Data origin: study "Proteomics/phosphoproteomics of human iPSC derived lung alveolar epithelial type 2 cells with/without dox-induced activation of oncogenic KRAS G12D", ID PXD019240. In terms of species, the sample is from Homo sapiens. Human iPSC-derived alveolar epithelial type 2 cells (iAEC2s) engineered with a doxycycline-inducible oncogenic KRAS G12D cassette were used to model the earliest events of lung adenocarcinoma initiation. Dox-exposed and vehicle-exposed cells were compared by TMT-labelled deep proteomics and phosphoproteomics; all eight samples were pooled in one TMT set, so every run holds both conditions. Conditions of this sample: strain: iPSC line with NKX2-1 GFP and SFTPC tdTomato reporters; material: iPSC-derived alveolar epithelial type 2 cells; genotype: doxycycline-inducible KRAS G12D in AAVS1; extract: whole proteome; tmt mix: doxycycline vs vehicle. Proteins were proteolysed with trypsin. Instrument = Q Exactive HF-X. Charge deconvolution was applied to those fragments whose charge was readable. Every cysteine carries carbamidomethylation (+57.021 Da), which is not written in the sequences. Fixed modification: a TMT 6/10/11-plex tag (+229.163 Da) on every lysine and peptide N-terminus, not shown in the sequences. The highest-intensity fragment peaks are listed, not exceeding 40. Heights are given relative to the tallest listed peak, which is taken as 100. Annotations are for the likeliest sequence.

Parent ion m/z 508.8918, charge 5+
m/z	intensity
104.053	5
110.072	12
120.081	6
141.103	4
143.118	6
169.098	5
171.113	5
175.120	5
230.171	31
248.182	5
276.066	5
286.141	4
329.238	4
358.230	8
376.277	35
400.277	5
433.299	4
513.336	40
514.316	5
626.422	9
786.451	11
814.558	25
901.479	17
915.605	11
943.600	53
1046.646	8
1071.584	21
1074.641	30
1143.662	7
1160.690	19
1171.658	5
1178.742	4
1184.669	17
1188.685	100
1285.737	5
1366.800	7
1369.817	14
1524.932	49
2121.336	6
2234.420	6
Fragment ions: 376.277: y_1 +K | 513.336: y_2 +H | 626.422: y_3 +L | 786.451: y_4 +C | 901.479: y_5 +D | 1071.584: y_7 +GI | 1184.669: y_8 +L | 358.230: b_1 +Q | 814.558: b_3 +VK | 943.600: b_4 +E | 1074.641: b_5 +M | 1188.685: b_6 +N | 1285.737: b_7 +P | 1171.658: b_6-NH3 | 915.605: a_4 | 1046.646: a_5 | 1160.690: a_6 | 141.103: internal-PA-CO | 143.118: internal-LG-CO | 169.098: internal-PA | 171.113: internal-LG | 276.066: internal-DC | 286.141: internal-GID | 104.053: immonium M | 110.072: immonium H | 230.171: tag ion
Best match: QVKEMNPALGIDCLHK
ID confidence: high
Calculated mass: 2539.4223 Da
Mass error: +0.1 ppm
Share of listed intensity explained: 79%
Backbone bonds with an ion: 13 of 15
Observed mass: 2539.423 Da